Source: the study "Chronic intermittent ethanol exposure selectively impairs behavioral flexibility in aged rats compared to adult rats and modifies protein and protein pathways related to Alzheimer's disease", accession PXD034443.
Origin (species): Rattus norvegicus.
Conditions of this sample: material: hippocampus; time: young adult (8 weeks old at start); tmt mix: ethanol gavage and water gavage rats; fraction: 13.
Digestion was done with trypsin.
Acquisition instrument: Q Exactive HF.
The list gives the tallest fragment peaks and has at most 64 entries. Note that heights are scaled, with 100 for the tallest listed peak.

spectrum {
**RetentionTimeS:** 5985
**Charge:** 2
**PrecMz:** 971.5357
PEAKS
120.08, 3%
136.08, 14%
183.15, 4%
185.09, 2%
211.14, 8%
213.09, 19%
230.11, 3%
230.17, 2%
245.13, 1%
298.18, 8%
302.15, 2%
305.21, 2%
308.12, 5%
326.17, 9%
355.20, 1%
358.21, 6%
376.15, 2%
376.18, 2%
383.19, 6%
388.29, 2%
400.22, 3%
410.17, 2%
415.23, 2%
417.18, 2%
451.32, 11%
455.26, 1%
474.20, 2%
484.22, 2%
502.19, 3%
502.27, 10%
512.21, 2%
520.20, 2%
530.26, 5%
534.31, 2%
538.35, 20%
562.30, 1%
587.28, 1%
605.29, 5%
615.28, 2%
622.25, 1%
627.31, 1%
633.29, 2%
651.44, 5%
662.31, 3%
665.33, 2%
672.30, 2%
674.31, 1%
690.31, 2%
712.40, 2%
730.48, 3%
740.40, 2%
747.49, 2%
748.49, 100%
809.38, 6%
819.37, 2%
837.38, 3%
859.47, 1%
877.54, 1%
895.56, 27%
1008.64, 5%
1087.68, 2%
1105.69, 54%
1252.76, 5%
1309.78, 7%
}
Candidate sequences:
  SGYPDIGFPLFPLSK[+304.2071] (prob. 0.99)
Mods: a TMTpro tag on K15
Elemental formula: C88[13C]7H141N17[15N]2O24
Monoisotopic mass: 1941.0572 Da
Precursor error: -0.2 ppm
Explained intensity: 88%
Bond coverage: 11 of 14
Protein: (E3-independent) E2 ubiquitin-conjugating enzyme (Ube2o, A0A8I6A0W6)
Protein positions: 1248-1262
Taxon: Rattus norvegicus
Neutral mass: 1941.057 Da
Order not fixed by the main ion series: S1-Y3, P4-D5
Explained peaks:
748.49 → y4+
1105.69 → y7+
895.56 → y5+
538.35 → y2+
213.09 → int. PD
136.08 → imm Y
451.32 → y1+
326.17 → int. PDI
211.14 → int. PL
298.18 → int. PLS
1309.78 → y9+
358.21 → int. FPL
809.38 → a8+
383.19 → int. PDIG
308.12 → b3+
530.26 → int. PDIGF
651.44 → y3+
1008.64 → y6+
1252.76 → y8+
605.29 → a6+
183.15 → int. PL-CO
502.19 → b5-H2O+
662.31 → a7+
837.38 → b8+
730.48 → y4-H2O+
120.08 → imm F
633.29 → b6+
376.15 → int. YPD
520.20 → b5+
819.37 → b8-H2O+
415.23 → int. IGFP
185.09 → int. PD-CO
305.21 → tag ion
1087.68 → y7-H2O+
615.28 → b6-H2O+
302.15 → int. GFP
690.31 → b7+
672.30 → b7-H2O+
455.26 → int. PLFP
245.13 → int. FP
877.54 → y5-H2O+
627.31 → int. PDIGFP